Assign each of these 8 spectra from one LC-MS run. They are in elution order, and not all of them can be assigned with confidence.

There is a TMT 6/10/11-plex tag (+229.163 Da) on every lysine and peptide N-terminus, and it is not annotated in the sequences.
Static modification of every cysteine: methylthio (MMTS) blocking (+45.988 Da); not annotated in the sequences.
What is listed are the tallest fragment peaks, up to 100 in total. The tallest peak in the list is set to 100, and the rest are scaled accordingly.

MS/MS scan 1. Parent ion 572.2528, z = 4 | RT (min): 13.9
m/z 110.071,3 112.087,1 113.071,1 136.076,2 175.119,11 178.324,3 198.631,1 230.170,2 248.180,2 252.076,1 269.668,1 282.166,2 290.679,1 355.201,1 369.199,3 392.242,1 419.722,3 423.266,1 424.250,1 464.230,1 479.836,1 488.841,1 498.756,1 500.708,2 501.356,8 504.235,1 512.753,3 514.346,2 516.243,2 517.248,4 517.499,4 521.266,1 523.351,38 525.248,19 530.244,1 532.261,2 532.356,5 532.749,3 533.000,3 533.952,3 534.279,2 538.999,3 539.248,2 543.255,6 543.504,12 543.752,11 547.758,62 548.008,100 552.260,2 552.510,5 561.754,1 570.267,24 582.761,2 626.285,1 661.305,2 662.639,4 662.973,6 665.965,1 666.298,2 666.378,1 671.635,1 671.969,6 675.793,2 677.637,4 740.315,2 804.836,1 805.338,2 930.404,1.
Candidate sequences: {"GHREEGEEFS(+79.97)REYGHR as its M+2 isotope": "very likely"}
Mods: phosphorylation on S10 | Chemical formula: C90[13C]4H140N30[15N]O34P | Theoretical neutral mass: 2283.0021 Da | Intensity explained: 10% | Protein: Histidine-rich calcium-binding protein (Hrc, Q9WVE4) | Location: 72-87 | Order not fixed by the main ion series: G1-H2, G6-E7, E8-R11, G14-H15
What each peak is:
m/z 175.12: y1
m/z 369.20: y3
m/z 532.26: y4
m/z 661.31: y5
m/z 424.25: b2
m/z 290.68: b3^2
m/z 355.20: b4^2
m/z 419.72: b5^2
m/z 512.75: b7^2
m/z 517.25: y8-H3PO4^2
m/z 282.17: b3-NH3^2
m/z 504.24: b7-NH3^2
m/z 110.07: imm. H
m/z 112.09: imm. R-NH3
m/z 136.08: imm. Y
m/z 230.17: cleaved tag

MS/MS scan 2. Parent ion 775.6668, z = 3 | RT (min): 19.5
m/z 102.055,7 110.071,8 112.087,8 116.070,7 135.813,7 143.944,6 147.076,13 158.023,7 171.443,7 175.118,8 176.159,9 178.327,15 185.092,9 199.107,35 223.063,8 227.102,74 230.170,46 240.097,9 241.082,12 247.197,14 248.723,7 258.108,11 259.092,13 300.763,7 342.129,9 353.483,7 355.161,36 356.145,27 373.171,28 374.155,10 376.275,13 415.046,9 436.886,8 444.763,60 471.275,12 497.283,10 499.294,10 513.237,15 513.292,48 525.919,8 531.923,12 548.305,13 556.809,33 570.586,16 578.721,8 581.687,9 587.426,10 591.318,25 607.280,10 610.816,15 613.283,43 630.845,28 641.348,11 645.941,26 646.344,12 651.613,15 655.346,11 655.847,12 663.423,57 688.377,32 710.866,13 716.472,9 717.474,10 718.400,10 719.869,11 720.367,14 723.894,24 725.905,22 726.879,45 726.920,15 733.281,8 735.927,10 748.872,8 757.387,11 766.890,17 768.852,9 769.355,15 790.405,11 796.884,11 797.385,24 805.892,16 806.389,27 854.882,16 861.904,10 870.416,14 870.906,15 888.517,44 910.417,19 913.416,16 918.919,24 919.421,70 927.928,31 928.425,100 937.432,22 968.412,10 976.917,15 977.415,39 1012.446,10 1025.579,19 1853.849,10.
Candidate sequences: {"KEGDHSS(+79.97)QEGDEDPEQ": "very likely"}
Mods: phosphorylation on S7 | Chemical formula: C85[13C]8H144N23[15N]2O42P | Theoretical neutral mass: 2323.9847 Da | Error: -2.7 ppm | Intensity explained: 34% | Protein: Histidine-rich calcium-binding protein (Hrc, Q9WVE4) | Location: 522-537 | Order not fixed by the main ion series: G3-D4, S7-E9, G10-D11, E12-D13, P14-E15
What each peak is:
m/z 147.08: y1
m/z 373.17: y3
m/z 587.43: b1
m/z 716.47: b2
m/z 888.52: b4
m/z 444.76: b4^2
m/z 1025.58: b5
m/z 513.29: b5^2
m/z 556.81: b6^2
m/z 768.85: b9^2
m/z 854.88: b11^2
m/z 976.92: b13^2
m/z 258.11: y2-H2O
m/z 259.09: y2-NH3
m/z 355.16: y3-H2O
m/z 356.15: y3-NH3
m/z 591.32: b7-H3PO4^2
m/z 655.35: b8-H3PO4^2
m/z 719.87: b9-H3PO4^2
m/z 805.89: b11-H3PO4^2
m/z 870.42: b12-H3PO4^2
m/z 927.93: b13-H3PO4^2
m/z 968.41: b13-NH3^2
m/z 342.13: internal EDP
m/z 102.06: imm. E
m/z 110.07: imm. H
m/z 230.17: cleaved tag
m/z 655.85: b8-H3PO4^2 isotope
m/z 720.37: b9-H3PO4^2 isotope
m/z 769.36: b9^2 isotope
m/z 806.39: b11-H3PO4^2 isotope

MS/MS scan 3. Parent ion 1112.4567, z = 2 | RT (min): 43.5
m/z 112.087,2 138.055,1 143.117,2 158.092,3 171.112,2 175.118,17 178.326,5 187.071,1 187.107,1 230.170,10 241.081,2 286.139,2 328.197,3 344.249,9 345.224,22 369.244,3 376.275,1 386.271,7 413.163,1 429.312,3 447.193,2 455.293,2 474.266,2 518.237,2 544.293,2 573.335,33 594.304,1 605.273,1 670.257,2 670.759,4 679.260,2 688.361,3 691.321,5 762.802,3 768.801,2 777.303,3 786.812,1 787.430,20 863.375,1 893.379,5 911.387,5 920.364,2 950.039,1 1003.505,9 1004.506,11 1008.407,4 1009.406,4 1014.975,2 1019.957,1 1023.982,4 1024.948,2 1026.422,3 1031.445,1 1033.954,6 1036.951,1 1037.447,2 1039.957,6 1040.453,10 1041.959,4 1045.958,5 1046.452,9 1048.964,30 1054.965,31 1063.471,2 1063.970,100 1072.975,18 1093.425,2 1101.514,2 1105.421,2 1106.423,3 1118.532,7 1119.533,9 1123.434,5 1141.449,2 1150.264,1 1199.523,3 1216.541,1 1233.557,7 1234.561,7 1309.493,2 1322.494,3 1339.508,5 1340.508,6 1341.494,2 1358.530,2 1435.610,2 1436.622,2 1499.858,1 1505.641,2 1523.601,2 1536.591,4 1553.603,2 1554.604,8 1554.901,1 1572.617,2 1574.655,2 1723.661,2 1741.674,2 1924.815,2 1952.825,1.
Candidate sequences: {"RCSS(+79.97)SDDDTDVDVEGLR": "very likely", "RCS(+79.97)SSDDDTDVDVEGLR": "long shot"}
The doubt is over which residue is modified.
Mods: phosphorylation on S4 | Chemical formula: C80[13C]4H140N24[15N]O39PS2 | Theoretical neutral mass: 2222.9024 Da | Error: -1.6 ppm | Intensity explained: 41% | Protein: Pre-B-cell leukemia transcription factor-interacting protein 1 (Pbxip1, Q3TVI8) | Location: 140-156 | Order not fixed by the main ion series: C2-S4, S5-D6, T9-D10, G15-L16
What each peak is (best match):
m/z 175.12: y1
m/z 345.22: y3
m/z 474.27: y4
m/z 573.34: y5
m/z 688.36: y6
m/z 787.43: y7
m/z 1003.51: y9
m/z 1118.53: y10
m/z 1233.56: y11
m/z 1435.61: y13
m/z 386.27: b1
m/z 158.09: y1-NH3
m/z 328.20: y3-NH3
m/z 1101.51: y10-NH3
m/z 1216.54: y11-NH3
m/z 518.24: b2-NH3
m/z 605.27: b3-NH3
m/z 691.32: b4-H3PO4
m/z 893.38: b6-H3PO4
m/z 1008.41: b7-H3PO4
m/z 1123.43: b8-H3PO4
m/z 1339.51: b10-H3PO4
m/z 670.26: b10-H3PO4^2
m/z 1553.60: b12-H3PO4
m/z 777.30: b12-H3PO4^2
m/z 594.30: a3
m/z 1063.47: precursor-H3PO4^2
m/z 286.14: internal VEG
m/z 112.09: imm. R-NH3
m/z 230.17: cleaved tag
m/z 670.76: b10-H3PO4^2 isotope
m/z 1004.51: y9 isotope
m/z 1009.41: b7-H3PO4 isotope
m/z 1119.53: y10 isotope
m/z 1234.56: y11 isotope
m/z 1340.51: b10-H3PO4 isotope
m/z 1436.62: y13 isotope

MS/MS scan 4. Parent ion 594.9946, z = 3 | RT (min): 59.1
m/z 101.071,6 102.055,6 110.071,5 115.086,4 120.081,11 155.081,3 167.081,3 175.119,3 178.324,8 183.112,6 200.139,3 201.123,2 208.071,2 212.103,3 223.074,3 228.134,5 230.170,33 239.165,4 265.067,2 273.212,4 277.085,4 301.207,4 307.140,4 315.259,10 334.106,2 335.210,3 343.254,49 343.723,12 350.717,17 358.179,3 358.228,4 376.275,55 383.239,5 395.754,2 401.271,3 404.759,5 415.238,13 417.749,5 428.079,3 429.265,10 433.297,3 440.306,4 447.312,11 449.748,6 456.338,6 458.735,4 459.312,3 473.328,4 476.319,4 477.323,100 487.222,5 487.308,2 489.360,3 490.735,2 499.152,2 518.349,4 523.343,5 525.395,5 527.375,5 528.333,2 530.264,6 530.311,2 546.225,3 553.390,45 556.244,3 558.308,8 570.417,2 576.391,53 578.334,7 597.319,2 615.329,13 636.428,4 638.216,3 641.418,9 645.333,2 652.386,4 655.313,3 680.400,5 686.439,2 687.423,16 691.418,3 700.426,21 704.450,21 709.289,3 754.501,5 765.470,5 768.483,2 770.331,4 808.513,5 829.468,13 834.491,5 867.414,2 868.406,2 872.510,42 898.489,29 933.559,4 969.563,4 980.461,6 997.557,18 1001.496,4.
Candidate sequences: {"LPLM(+15.99)ECVQVTK as its M+2 isotope": "near certain"}
Mods: oxidation on M4 | Chemical formula: C72[13C]8H139N15[15N]2O21S3 | Theoretical neutral mass: 1779.9703 Da | Intensity explained: 55% | Order not fixed by the main ion series: C6-V7
What each peak is:
m/z 376.28: y1
m/z 477.32: y2
m/z 239.17: y2^2
m/z 576.39: y3
m/z 704.45: y4
m/z 343.25: b1
m/z 440.31: b2
m/z 553.39: b3
m/z 700.43: b4
m/z 829.47: b5
m/z 459.31: y2-H2O
m/z 686.44: y4-H2O
m/z 687.42: y4-NH3
m/z 343.72: y4-H2O^2
m/z 636.43: b4-CH4SO
m/z 765.47: b5-CH4SO
m/z 315.26: a1
m/z 525.40: a3
m/z 183.11: internal VT-H2O
m/z 200.14: internal VQ-CO
m/z 201.12: internal VT
m/z 228.13: internal VQ
m/z 277.09: internal M(+15.99)E
m/z 358.18: internal PLM(+15.99)
m/z 487.22: internal PLM(+15.99)E
m/z 101.07: imm. Q
m/z 102.06: imm. E
m/z 230.17: cleaved tag

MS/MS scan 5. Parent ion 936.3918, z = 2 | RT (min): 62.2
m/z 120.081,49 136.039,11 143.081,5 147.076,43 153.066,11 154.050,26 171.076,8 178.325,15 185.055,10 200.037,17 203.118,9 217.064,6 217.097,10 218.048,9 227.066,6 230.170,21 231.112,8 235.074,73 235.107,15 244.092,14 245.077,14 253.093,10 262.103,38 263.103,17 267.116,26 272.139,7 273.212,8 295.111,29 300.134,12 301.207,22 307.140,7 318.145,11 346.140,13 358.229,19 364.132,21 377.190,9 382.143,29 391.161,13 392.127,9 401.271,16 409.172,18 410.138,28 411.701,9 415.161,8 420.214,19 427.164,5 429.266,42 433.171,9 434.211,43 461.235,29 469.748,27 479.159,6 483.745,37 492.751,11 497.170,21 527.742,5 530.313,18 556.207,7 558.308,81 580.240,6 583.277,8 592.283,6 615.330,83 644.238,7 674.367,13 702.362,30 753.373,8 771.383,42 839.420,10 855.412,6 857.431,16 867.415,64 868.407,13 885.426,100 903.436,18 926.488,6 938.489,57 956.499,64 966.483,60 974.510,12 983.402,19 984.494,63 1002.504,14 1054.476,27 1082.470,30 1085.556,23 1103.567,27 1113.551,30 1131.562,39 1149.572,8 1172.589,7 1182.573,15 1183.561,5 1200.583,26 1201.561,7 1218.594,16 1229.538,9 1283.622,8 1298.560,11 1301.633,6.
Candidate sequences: {"AGAEGSS(+79.97)NVFSM(+15.99)FDQ": "very likely"}
Mods: phosphorylation on S7 and oxidation on M12 | Chemical formula: C73[13C]4H116N18[15N]O31PS | Theoretical neutral mass: 1870.7648 Da | Error: +2.3 ppm | Intensity explained: 47% | Protein: Myosin regulatory light chain 11 (Myl11, P97457) | Location: 10-24 | Order not fixed by the main ion series: S7-N8
What each peak is:
m/z 147.08: y1
m/z 262.10: y2
m/z 409.17: y3
m/z 556.21: y4
m/z 301.21: b1
m/z 358.23: b2
m/z 429.27: b3
m/z 558.31: b4
m/z 615.33: b5
m/z 702.36: b6
m/z 983.40: b8
m/z 1082.47: b9
m/z 1229.54: b10
m/z 244.09: y2-H2O
m/z 245.08: y2-NH3
m/z 391.16: y3-H2O
m/z 771.38: b7-H3PO4
m/z 885.43: b8-H3PO4
m/z 984.49: b9-H3PO4
m/z 1131.56: b10-H3PO4
m/z 1218.59: b11-H3PO4
m/z 1298.56: b11-H2O
m/z 273.21: a1
m/z 401.27: a3
m/z 530.31: a4
m/z 674.37: a6
m/z 1054.48: a9
m/z 364.13: internal FSM(+15.99)-H2O
m/z 382.14: internal FSM(+15.99)
m/z 410.14: internal M(+15.99)FD
m/z 497.17: internal SM(+15.99)FD
m/z 120.08: imm. F
m/z 230.17: cleaved tag

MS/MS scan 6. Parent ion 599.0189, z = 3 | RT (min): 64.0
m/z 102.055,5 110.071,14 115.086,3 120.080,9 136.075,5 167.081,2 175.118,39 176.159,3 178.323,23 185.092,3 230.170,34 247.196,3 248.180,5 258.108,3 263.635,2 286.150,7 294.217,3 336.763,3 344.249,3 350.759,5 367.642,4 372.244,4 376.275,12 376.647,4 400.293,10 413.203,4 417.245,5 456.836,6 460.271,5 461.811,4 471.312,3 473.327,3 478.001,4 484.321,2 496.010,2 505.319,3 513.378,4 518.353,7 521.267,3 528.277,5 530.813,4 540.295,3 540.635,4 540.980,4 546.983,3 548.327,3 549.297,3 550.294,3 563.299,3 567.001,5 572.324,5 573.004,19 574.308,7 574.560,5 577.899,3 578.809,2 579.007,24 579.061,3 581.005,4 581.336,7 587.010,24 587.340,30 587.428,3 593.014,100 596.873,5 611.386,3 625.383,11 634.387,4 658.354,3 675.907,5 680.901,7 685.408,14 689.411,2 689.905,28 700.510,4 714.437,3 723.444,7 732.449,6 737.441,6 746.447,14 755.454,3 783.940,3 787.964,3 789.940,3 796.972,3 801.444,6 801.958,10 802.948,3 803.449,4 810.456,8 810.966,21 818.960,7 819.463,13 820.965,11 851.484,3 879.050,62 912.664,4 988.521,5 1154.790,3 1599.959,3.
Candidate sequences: {"KLVILEGELER, carrying a calcium ion in place of two protons (+37.947 Da) at an undetermined site": "very likely"}
Protein: Tropomyosin beta chain (Tpm2, P58774) | Location: 168-178
What each peak is:
m/z 175.12: y1
m/z 417.25: y3
m/z 587.43: b1
m/z 294.22: b1^2
m/z 700.51: b2
m/z 350.76: b2^2
m/z 400.29: b3^2
m/z 912.66: b4
m/z 456.84: b4^2
m/z 513.38: b5^2
m/z 596.87: b6^2
m/z 625.38: b7^2
m/z 689.91: b8^2
m/z 746.45: b9^2
m/z 810.97: b10^2
m/z 286.15: y2-H2O
m/z 528.28: y4-H2O
m/z 376.65: y6-H2O^2
m/z 680.90: b8-H2O^2
m/z 737.44: b9-H2O^2
m/z 801.96: b10-H2O^2
m/z 593.01: precursor-H2O^3
m/z 102.06: imm. E
m/z 230.17: cleaved tag

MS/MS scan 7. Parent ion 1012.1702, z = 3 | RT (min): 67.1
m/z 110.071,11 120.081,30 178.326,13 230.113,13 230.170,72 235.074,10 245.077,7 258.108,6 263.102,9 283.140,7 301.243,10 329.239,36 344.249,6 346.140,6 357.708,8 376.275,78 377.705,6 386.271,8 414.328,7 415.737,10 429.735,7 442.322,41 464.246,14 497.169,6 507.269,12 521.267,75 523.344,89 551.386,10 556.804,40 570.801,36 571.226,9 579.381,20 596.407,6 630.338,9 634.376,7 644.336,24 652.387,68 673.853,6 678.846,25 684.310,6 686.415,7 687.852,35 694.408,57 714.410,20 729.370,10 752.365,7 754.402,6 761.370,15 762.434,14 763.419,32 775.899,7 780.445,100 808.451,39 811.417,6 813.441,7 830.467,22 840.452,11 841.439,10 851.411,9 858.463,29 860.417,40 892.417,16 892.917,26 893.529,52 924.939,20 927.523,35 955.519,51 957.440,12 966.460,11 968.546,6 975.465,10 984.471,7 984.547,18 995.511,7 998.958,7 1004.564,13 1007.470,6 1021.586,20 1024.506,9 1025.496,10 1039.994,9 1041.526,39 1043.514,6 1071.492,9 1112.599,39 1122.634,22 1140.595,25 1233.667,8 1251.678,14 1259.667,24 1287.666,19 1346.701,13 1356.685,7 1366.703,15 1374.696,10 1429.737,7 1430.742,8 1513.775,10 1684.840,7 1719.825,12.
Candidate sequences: {"RAGAEGSSNVFSM(+15.99)FDQ(-17.03)TQIQEFK": "long shot", "RAGAEGSSN(-17.03)VFSM(+15.99)FDQTQIQEFK": "long shot"}
The doubt is over which residue is modified.
What each peak is (best match):
m/z 376.28: y1
m/z 523.34: y2
m/z 652.39: y3
m/z 780.45: y4
m/z 893.53: y5
m/z 1021.59: y6
m/z 1122.63: y7
m/z 1233.67: y8
m/z 386.27: b1
m/z 714.41: b5
m/z 357.71: b5^2
m/z 858.46: b7
m/z 429.74: b7^2
m/z 1007.47: b17^2
m/z 1071.49: b18^2
m/z 634.38: y3-H2O
m/z 762.43: y4-H2O
m/z 763.42: y4-NH3
m/z 1004.56: y6-NH3
m/z 754.40: b6-NH3
m/z 377.71: b6-NH3^2
m/z 840.45: b7-H2O
m/z 841.44: b7-NH3
m/z 464.25: b8-H2O^2
m/z 1041.53: b9-H2O
m/z 521.27: b9-H2O^2
m/z 1140.60: b10-H2O
m/z 570.80: b10-H2O^2
m/z 1287.67: b11-H2O
m/z 644.34: b11-H2O^2
m/z 1374.70: b12-H2O
m/z 687.85: b12-H2O^2
m/z 761.37: b13-H2O^2
m/z 892.42: b15-H2O^2
m/z 892.92: b15-NH3^2
m/z 686.42: a5
m/z 830.47: a7
m/z 230.11: internal TQ
m/z 235.07: internal SM(+15.99)
m/z 258.11: internal QE
m/z 263.10: internal FD
m/z 497.17: internal SM(+15.99)FD
m/z 120.08: imm. F
m/z 230.17: cleaved tag

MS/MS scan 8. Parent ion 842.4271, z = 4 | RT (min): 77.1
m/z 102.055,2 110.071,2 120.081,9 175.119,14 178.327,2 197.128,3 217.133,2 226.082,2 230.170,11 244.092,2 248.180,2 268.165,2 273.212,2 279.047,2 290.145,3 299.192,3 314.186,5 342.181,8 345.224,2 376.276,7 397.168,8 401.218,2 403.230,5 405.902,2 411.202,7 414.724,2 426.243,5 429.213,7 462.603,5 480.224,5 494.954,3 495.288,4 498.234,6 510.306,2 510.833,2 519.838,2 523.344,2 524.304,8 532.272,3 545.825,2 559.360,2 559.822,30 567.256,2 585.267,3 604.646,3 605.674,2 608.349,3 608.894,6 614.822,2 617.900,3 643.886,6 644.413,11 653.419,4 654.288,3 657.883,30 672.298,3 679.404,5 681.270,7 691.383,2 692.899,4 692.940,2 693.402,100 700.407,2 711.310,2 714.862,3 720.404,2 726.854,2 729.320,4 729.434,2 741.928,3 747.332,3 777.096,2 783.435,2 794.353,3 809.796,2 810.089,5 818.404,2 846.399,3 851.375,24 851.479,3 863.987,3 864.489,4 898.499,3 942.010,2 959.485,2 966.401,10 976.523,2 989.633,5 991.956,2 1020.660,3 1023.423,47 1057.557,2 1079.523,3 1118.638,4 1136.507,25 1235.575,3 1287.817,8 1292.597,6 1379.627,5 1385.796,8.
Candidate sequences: {"S(+79.97)PKPVAPVAPPFSSSSGVLGN(+0.98)GLCELDR": "very likely"}
Mods: phosphorylation on S1 and deamidation on N21 | Chemical formula: C139[13C]8H239N34[15N]2O47PS2 | Theoretical neutral mass: 3365.6806 Da | Error: -0.4 ppm | Intensity explained: 73% | Protein: Transforming growth factor beta-1-induced transcript 1 protein (Tgfb1i1, Q62219) | Location: 68-95 | Order not fixed by the main ion series: P2-K3, P4-V5, P11-F12
What each peak is:
m/z 175.12: y1
m/z 290.15: y2
m/z 403.23: y3
m/z 532.27: y4
m/z 681.27: y5
m/z 794.35: y6
m/z 851.38: y7
m/z 966.40: y8
m/z 1023.42: y9
m/z 1136.51: y10
m/z 1235.58: y11
m/z 1292.60: y12
m/z 1379.63: y13
m/z 397.17: b1
m/z 851.48: b3
m/z 426.24: b3^2
m/z 524.30: b5^2
m/z 1118.64: b6
m/z 559.82: b6^2
m/z 608.35: b7^2
m/z 657.88: b8^2
m/z 1385.80: b9
m/z 693.40: b9^2
m/z 741.93: b10^2
m/z 863.99: b12^2
m/z 1020.66: b6-H3PO4
m/z 510.83: b6-H3PO4^2
m/z 559.36: b7-H3PO4^2
m/z 608.89: b8-H3PO4^2
m/z 1287.82: b9-H3PO4
m/z 644.41: b9-H3PO4^2
m/z 692.94: b10-H3PO4^2
m/z 898.50: b13-H2O^2
m/z 942.01: b14-H2O^2
m/z 1057.56: b17-H2O^2
m/z 197.13: internal PV
m/z 268.17: internal PVA
m/z 279.05: internal CE
m/z 342.18: internal PPF
m/z 429.21: internal PPFS
m/z 102.06: imm. E
m/z 120.08: imm. F
m/z 230.17: cleaved tag
m/z 864.49: b12^2 isotope

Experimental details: Taxon: Mus musculus. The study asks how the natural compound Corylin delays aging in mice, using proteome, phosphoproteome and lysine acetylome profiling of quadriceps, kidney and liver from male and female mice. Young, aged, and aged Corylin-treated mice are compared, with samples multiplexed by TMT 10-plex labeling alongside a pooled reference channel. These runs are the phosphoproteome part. Conditions of this sample: strain: C57BL/6J; material: quadriceps muscle; extract: TiO2 phosphopeptide enrichment (acetyl-lysine flow-through); sex: female; mixed groups: young, aged, aged + Corylin, pooled reference. Enzyme used for proteolysis: trypsin. The mass spectrometer used for acquisition was Orbitrap Fusion Lumos.